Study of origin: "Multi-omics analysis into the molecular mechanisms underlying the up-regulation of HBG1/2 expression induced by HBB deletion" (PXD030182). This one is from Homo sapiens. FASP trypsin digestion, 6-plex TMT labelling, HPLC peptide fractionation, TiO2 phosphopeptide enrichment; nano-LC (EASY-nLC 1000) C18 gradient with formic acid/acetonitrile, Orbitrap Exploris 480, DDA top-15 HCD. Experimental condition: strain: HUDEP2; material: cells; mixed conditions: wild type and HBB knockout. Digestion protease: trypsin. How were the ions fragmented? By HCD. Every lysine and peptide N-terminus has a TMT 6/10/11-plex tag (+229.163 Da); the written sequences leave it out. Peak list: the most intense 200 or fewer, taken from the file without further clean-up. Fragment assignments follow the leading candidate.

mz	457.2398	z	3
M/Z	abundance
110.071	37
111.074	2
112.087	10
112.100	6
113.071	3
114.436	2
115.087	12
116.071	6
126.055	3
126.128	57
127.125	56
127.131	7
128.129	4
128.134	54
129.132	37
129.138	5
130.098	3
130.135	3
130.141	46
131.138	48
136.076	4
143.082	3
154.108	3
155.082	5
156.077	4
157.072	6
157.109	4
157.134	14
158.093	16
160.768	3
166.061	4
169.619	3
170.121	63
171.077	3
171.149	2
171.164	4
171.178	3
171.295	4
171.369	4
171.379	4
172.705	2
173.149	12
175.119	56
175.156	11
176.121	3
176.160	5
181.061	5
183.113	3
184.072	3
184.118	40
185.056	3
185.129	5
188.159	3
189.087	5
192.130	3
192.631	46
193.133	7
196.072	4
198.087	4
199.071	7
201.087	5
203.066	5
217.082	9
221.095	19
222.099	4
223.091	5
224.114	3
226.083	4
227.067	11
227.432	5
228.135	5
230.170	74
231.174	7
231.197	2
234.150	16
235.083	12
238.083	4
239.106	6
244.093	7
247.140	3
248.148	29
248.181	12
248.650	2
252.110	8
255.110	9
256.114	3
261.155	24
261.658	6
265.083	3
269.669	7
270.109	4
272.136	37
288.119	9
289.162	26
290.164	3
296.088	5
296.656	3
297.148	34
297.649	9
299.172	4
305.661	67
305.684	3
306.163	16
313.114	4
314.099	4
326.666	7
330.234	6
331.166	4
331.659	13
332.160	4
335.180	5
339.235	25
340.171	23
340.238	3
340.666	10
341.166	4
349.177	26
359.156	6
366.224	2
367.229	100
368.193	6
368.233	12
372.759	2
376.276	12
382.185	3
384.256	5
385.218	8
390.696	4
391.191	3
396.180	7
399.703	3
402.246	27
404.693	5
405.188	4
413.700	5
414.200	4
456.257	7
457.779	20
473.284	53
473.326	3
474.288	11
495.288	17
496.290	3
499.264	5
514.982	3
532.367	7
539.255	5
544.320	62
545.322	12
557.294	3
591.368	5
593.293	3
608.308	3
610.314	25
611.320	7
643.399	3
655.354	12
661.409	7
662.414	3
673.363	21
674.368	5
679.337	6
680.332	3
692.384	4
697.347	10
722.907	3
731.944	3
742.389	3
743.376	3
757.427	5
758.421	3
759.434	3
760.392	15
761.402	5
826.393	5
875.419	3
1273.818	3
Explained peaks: y1 at 175.119 | y2 at 289.162 | y3 at 402.246 | y4 at 473.284 | y5 at 544.320 | y6 at 673.363 | y7 at 760.392 | y8 at 875.419 | b1 at 367.229 | b1(2+) at 184.118 | b2 at 495.288 | b2(2+) at 248.148 | b3 at 610.314 | b3(2+) at 305.661 | b4 at 697.347 | b4(2+) at 349.177 | b5 at 826.393 | b5(2+) at 413.700 | y1-H2O at 157.109 | y1-NH3 at 158.093 | y2-NH3 at 272.136 | y3-NH3 at 385.218 | y6-H2O at 655.354 | y7-H2O at 742.389 | y7-NH3 at 743.376 | b3-NH3 at 593.293 | b3-H2O(2+) at 296.656 | b3-NH3(2+) at 297.148 | b4-H2O at 679.337 | b4-H2O(2+) at 340.171 | b4-NH3(2+) at 340.666 | b5-H2O(2+) at 404.693 | b5-NH3(2+) at 405.188 | a1 at 339.235 | AA-CO internal at 115.087 | AA internal at 143.082 | AI-CO internal at 157.134 | DS-H2O internal at 185.056 | AI internal at 185.129 | SE-CO internal at 189.087 | SE-H2O internal at 199.071 | EA internal at 201.087 | DS internal at 203.066 | SE internal at 217.082 | IN internal at 228.135 | QD internal at 244.093 | SEA-H2O internal at 270.109 | SEA internal at 288.119 | AIN internal at 299.172 | SEAA internal at 359.156 | imm H at 110.071 | imm R-NH3 at 112.087 | tag ion at 230.170 | reporter ion at 126.128 | reporter ion at 127.125 | reporter ion at 127.131 | reporter ion at 128.129 | reporter ion at 128.134 | reporter ion at 129.132 | reporter ion at 129.138 | reporter ion at 130.135 | reporter ion at 130.141 | reporter ion at 131.138 | imm H iso1 at 111.074 | y1 iso1 at 176.121 | tag ion iso1 at 231.174 | b2(2+) iso1 at 248.650 | y2 iso1 at 290.164 | b3-NH3(2+) iso1 at 297.649 | b3(2+) iso1 at 306.163 | a1 iso1 at 340.238 | b4-NH3(2+) iso1 at 341.166 | b1 iso1 at 368.233 | b5(2+) iso1 at 414.200 | y4 iso1 at 474.288 | b2 iso1 at 496.290 | y5 iso1 at 545.322 | b3 iso1 at 611.320 | y6 iso1 at 674.368 | y7 iso1 at 761.402
Rank 1: HQDSEAAINR (high)
Molecular formula: C53[13C]4H93N18[15N]O20
Calculated monoisotopic mass: 1368.6949 Da
Share of listed intensity explained: 70%
Cleavages seen: 9 of 9
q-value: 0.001
Protein: Ferritin heavy chain (FTH1, P02794)
Residues: 14-23
Neutral mass: 1368.698 Da
Peptide ends: one end was not made by the enzyme